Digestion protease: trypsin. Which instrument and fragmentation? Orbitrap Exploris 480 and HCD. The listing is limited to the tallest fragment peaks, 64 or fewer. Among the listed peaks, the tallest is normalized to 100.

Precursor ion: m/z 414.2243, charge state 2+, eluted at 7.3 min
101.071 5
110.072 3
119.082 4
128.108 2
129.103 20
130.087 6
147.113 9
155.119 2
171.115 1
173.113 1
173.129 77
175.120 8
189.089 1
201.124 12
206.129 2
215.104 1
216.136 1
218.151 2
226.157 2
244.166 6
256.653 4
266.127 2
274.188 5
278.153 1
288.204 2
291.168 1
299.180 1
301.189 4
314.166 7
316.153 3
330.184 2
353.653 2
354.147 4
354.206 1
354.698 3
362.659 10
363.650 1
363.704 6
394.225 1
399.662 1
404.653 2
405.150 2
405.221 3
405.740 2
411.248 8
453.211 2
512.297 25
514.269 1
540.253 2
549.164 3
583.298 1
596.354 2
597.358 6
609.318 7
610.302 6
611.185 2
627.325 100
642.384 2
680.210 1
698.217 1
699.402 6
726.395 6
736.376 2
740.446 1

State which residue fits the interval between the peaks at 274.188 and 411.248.
The residue matching the gap of 137.060 is histidine (H), residue mass 137.059.

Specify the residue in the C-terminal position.
R = arginine.

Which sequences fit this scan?
1. TVDTHVR | 99%

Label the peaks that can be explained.
110.07 (imm. H), 173.13 (a2), 175.12 (y1), 201.12 (b2), 215.10 (internal-VD), 256.65 (y4 2+), 274.19 (y2), 314.17 (y5 2+), 316.15 (b3), 354.70 (y6-H2O 2+), 363.70 (y6 2+), 394.23 (y3-NH3), 405.22 (precursor-H2O 2+), 411.25 (y3), 453.21 (internal-VDTH), 512.30 (y4), 609.32 (y5-H2O), 610.30 (y5-NH3), 627.33 (y5), 726.40 (y6)

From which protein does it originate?
Phosphate regulon transcriptional regulatory protein PhoB (phoB, Q72D47, Nitratidesulfovibrio vulgaris), residues 198 to 204.

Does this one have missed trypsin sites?
Zero missed sites.